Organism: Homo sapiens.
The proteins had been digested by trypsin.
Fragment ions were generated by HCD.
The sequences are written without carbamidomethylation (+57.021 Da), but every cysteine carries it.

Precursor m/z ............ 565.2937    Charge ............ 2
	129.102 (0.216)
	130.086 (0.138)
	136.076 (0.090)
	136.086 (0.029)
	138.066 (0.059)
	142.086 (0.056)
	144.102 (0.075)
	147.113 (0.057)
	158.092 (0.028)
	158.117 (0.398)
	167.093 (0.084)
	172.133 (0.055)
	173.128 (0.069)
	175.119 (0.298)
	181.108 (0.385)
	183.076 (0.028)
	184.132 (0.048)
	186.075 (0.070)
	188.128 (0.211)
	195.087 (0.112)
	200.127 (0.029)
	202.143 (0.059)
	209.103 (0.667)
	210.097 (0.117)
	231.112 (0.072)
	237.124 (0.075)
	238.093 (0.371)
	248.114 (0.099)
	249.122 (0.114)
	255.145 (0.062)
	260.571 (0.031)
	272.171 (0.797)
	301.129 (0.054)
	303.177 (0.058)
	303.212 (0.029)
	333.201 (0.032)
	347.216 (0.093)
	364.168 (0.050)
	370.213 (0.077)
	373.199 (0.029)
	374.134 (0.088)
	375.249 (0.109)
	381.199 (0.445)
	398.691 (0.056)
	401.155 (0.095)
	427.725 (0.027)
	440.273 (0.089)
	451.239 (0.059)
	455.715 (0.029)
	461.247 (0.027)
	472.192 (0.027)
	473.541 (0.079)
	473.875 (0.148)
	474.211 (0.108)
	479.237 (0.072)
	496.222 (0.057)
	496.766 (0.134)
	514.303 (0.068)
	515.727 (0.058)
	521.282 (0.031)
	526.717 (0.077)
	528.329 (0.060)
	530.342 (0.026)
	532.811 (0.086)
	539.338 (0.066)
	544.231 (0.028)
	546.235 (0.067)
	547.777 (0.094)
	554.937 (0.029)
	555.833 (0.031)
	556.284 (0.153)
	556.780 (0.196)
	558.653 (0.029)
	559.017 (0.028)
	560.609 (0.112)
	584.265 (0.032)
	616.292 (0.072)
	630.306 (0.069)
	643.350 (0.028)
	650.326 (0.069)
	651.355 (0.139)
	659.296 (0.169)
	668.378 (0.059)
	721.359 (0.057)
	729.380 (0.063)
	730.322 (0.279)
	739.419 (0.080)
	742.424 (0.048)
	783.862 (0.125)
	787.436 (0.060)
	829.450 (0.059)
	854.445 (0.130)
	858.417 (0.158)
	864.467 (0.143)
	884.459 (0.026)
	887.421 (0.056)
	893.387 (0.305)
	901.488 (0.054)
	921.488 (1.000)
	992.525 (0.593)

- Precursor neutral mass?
  The m/z less the proton mass (1.00728), all multiplied by 2, is 1128.573 Da.

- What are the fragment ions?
  175.119 y1 +R | 272.171 y2 +P | 514.303 y4 +IE | 651.355 y5 +H | 864.467 y8 +GGV | 921.488 y9 +G | 461.247 y9^2 | 992.525 y10 +A | 496.766 y10^2 | 209.103 b2 +HA | 479.237 b6 | 616.292 b7 +H | 729.380 b8 +I | 858.417 b9 +E | 158.092 y1-17 | 255.145 y2-17 | 248.114 b3-18 | 181.108 a2 | 451.239 a6 | 556.284 p-18^2 | 556.780 p-17^2

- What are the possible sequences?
  1) HAGGGVHIEPR, probability 99%
Likely also present: RMEELHNQEVQKR, charge 3, m/z 566.29; its peaks: 303.212 y2 | 530.342 y4 | 546.235 b4 | 787.436 y6 | 901.488 y7